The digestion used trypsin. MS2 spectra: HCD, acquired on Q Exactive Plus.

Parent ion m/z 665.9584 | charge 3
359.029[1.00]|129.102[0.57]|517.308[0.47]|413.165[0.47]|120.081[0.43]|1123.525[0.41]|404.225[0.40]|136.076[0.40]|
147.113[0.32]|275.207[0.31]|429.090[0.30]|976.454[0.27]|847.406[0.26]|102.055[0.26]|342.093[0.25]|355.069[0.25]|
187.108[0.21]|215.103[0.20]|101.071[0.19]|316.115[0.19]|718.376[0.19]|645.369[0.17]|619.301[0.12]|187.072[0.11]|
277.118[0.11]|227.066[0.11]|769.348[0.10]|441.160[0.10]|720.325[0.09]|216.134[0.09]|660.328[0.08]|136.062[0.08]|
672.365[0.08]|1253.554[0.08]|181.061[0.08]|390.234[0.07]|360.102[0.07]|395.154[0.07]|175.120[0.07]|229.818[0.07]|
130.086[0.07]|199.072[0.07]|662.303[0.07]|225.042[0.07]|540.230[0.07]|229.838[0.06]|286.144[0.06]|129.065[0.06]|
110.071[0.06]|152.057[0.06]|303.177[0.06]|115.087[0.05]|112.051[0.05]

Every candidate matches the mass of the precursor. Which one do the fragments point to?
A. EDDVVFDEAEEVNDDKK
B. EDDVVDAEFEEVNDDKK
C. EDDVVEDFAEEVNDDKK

Answer: B

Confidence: 99%
Peak annotations: 129.10 (y1-H2O) | 120.08 (immonium F) | 1123.53 (y9) | 147.11 (y1) | 275.21 (y2) | 976.45 (y8) | 847.41 (y7) | 102.06 (a1) | 342.09 (b3-H2O) | 187.11 (y3-NH3²⁺) | 316.12 (DAE internal) | 718.38 (y6) | 619.30 (y5) | 227.07 (b2-H2O) | 769.35 (y13²⁺) | 441.16 (b4-H2O) | 390.23 (y3) | 360.10 (b3) | 130.09 (y1-NH3) | 662.30 (y11²⁺) | 540.23 (b5-H2O)